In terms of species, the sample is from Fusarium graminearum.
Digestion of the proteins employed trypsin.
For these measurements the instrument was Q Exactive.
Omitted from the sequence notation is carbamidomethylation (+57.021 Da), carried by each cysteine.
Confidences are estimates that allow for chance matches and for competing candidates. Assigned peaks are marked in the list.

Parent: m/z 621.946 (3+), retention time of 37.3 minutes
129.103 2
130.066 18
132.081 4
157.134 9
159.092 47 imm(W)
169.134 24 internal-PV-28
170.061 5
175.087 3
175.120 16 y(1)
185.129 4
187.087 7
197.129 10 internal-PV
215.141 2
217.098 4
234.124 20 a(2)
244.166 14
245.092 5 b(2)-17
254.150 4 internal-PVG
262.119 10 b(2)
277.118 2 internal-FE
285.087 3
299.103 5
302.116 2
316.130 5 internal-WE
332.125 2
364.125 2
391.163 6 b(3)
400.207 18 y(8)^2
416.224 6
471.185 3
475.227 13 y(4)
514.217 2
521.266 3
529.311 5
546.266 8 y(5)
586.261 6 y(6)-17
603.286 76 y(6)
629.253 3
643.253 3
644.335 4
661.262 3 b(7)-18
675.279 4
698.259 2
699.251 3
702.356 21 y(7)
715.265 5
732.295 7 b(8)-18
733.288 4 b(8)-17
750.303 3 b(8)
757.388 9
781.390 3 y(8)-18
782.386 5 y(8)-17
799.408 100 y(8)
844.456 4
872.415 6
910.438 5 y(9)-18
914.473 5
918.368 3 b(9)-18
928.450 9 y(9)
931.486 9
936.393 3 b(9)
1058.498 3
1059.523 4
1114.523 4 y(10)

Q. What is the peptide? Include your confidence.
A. NFEGGSSAWEPVGAGQDR
Posterior probability: 0.99
Likely interfering peptide: ALQSSLDLPGSR [z=2] - b(2) 185.129, y(4) 416.224, y(5) 529.311, y(6) 644.335, y(8) 844.456, y(9) 931.486